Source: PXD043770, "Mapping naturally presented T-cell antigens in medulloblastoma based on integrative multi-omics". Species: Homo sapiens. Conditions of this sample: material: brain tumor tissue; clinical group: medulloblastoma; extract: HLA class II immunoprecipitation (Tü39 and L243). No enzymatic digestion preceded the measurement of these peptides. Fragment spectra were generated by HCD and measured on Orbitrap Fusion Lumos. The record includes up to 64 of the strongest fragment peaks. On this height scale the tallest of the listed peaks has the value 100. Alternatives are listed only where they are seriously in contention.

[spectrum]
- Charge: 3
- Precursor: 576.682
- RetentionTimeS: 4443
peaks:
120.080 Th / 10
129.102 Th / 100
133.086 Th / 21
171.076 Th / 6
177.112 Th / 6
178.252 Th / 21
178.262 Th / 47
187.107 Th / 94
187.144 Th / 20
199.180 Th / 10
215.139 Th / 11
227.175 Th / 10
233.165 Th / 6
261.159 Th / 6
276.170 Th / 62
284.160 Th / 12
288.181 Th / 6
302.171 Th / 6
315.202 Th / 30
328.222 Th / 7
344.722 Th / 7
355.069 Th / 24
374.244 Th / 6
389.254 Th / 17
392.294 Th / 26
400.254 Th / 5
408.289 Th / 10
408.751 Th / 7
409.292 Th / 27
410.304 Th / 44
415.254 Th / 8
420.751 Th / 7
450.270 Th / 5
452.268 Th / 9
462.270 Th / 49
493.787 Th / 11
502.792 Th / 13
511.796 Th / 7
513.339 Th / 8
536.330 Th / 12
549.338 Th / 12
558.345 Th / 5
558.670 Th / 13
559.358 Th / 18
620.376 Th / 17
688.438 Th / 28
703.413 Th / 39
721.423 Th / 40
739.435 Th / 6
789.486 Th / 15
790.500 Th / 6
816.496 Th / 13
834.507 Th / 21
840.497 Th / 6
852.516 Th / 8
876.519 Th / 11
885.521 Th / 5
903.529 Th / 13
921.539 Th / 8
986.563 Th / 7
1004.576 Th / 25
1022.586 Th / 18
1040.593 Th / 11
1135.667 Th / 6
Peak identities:
187.107 y2 +PA
315.202 y3 +K
462.270 y4 +F
288.181 y5++ +L
688.438 y6 +L
344.722 y6++
789.486 y7 +T
876.519 y8 +S
739.435 b7
852.516 b8 +L
1040.593 b10 +ST
450.270 b4-H2O
549.338 b5-H2O
620.376 b6-H2O
721.423 b7-H2O
834.507 b8-H2O
921.539 b9-H2O
1022.586 b10-H2O
511.796 b10-H2O++
1135.667 b11-H2O
284.160 internal TLS-H2O
302.171 internal TLS
328.222 internal TLL
374.244 internal LLF
389.254 internal LFK
400.254 internal KVAT
415.254 internal LSTL
120.080 immonium F
Interpretation: EPIKVATLSTLLFKPA, probability 0.99
Mods: none
Elemental formula: C82H138N18O22
Monoisotopic mass: 1727.0233 Da
Bond coverage: 8 of 15
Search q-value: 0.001
From protein: V-set and immunoglobulin domain-containing protein 4 (VSIG4, Q9Y279)
Position in protein: 186-201